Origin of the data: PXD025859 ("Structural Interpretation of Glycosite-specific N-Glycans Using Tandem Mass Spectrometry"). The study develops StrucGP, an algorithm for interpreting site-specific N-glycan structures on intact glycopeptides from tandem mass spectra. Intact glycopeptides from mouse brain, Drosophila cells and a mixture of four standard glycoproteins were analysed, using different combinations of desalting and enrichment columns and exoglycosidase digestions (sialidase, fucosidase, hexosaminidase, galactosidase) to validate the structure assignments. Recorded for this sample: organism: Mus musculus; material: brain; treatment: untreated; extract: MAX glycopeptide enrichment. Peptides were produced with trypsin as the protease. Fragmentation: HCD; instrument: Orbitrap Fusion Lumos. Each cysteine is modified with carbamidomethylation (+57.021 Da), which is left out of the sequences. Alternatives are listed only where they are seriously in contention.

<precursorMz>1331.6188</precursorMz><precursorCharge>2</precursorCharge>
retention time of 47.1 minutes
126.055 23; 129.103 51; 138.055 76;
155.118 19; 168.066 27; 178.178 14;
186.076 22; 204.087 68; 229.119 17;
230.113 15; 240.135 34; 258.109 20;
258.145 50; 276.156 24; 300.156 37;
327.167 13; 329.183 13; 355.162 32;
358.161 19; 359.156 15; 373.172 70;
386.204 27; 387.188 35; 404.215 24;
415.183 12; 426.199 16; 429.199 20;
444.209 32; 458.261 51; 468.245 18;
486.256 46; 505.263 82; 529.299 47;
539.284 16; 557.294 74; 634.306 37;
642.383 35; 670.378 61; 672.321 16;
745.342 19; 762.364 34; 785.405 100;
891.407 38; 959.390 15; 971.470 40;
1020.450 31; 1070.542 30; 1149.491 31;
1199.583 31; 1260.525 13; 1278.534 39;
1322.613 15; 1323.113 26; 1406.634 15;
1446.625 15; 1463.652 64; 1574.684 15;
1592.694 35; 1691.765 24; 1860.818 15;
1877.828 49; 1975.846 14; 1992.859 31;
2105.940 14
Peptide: KEDIAIN[+0.9840]GEVEGKEEEEQETQEK (0.99)
PTMs: deamidation on N7; Chemical formula: C109H176N28O49; Precursor error: +3.4 ppm; Cleavages seen: 19 of 22; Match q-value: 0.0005; Species: Mus musculus; Precursor neutral mass: 2661.223 Da
Peak annotations: 129.103 [y1-H2O]; 229.119 [internal DI]; 230.113 [internal TQ]; 240.135 [b2-H2O]; 258.109 [internal EQ]; 258.145 [b2]; 276.156 [y2]; 300.156 [internal DIA]; 355.162 [b3-H2O]; 358.161 [internal EDI]; 359.156 [internal QET]; 373.172 [b3]; 386.204 [y3-H2O]; 387.188 [y3-NH3]; 404.215 [y3]; 415.183 [internal IN[+0.9840]GE]; 429.199 [internal EDIA]; 444.209 [internal EGKE]; 458.261 [a4]; 468.245 [b4-H2O]; 486.256 [b4]; 505.263 [y4]; 529.299 [a5]; 539.284 [b5-H2O]; 557.294 [b5]; 634.306 [y5]; 642.383 [a6]; 670.378 [b6]; 745.342 [y6-NH3]; 762.364 [y6]; 785.405 [b7]; 891.407 [y7]; 971.470 [b9]; 1020.450 [y8]; 1070.542 [b10]; 1149.491 [y9]; 1199.583 [b11]; 1260.525 [y10-H2O]; 1278.534 [y10]; 1322.613 [precursor-H2O++]; 1323.113 [precursor-NH3++]; 1406.634 [y11]; 1446.625 [y12-NH3]; 1463.652 [y12]; 1574.684 [y13-H2O]; 1592.694 [y13]; 1691.765 [y14]; 1860.818 [y16-NH3]; 1877.828 [y16]; 1992.859 [y17]; 2105.940 [y18]